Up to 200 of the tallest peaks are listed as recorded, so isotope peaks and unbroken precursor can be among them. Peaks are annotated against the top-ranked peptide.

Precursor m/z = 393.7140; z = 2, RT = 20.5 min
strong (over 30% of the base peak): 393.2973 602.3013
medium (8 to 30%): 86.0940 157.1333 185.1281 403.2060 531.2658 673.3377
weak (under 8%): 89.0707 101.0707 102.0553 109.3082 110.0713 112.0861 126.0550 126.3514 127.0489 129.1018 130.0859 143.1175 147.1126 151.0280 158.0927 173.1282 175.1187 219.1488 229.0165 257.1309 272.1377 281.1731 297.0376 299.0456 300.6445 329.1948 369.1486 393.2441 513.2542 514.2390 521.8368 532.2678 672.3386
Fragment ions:
y1 +R	175.1187
y4 +GGN	403.2060
y5 +Q	531.2658
y6 +A	602.3013
y7 +A	673.3377
b2 +LA	185.1281
y1-17	158.0927
y2-17	272.1377
y5-17	514.2390
a2	157.1333
immonium L/I	86.0940
immonium Q	101.0707
immonium R-17	112.0861
y5 iso1	532.2678
Best match: LAAQGGNR
Probability correct: 0.99
Modifications: none
Precursor mass error: -1.2 ppm
Bond coverage: 5 of 7
Observed mass: 785.413 Da
Residues the ladder does not order: G5-N7

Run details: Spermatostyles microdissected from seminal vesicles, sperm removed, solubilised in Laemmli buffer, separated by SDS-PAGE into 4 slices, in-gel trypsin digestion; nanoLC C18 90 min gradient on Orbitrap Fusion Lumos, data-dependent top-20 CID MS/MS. Protease: trypsin. The peptides were measured on Orbitrap Fusion Lumos.